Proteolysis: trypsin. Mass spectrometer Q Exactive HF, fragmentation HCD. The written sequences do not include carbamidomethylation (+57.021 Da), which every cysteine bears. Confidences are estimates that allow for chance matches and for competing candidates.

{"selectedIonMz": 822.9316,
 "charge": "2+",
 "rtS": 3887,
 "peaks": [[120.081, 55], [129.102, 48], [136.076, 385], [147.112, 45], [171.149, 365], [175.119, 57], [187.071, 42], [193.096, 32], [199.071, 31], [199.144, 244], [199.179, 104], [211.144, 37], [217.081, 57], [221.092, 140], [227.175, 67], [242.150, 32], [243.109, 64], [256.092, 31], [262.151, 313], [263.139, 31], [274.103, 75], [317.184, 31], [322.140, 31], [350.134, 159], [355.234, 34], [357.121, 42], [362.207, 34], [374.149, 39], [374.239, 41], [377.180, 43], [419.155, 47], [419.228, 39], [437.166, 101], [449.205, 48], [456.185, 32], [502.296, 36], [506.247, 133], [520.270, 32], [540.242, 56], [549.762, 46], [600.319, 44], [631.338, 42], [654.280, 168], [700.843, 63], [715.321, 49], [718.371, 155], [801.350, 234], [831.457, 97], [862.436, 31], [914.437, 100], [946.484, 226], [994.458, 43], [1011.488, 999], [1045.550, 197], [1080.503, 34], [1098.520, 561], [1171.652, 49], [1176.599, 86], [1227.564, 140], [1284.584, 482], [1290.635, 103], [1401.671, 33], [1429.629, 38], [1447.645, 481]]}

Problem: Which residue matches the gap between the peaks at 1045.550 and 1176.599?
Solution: Gap of 131.049 observed, consistent with residue mass 131.040 for methionine (M).

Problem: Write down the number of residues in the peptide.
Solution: Number of residues: 14.

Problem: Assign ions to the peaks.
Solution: y1 +K 147.112, y3 +NI 374.239, y4 +Q 502.296, y5 +E 631.338, y6 +S 718.371, y7 +I 831.457, y8 +D 946.484, y9 +V 1045.550, y10 +M 1176.599, y11 +N 1290.635, b2 +LL 227.175, b3 +Q 355.234, b5 +NM 600.319, y1-H2O 129.102, y12-NH3 1401.671, y12-H2O^2 700.843, a2 199.179

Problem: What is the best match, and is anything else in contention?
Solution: LLQNMVDISEQNIK
P(correct): 0.99
Probably mixed in: VVYGESPLFNYDSR [z=2] - y1 175.119, b2 199.144, y2 262.151, b3 362.207, y3 377.180, b4 419.228, y4 540.242, y5 654.280, y6 801.350, y7 914.437, y8 1011.488, y9 1098.520, y10 1227.564, y11 1284.584, y12 1447.645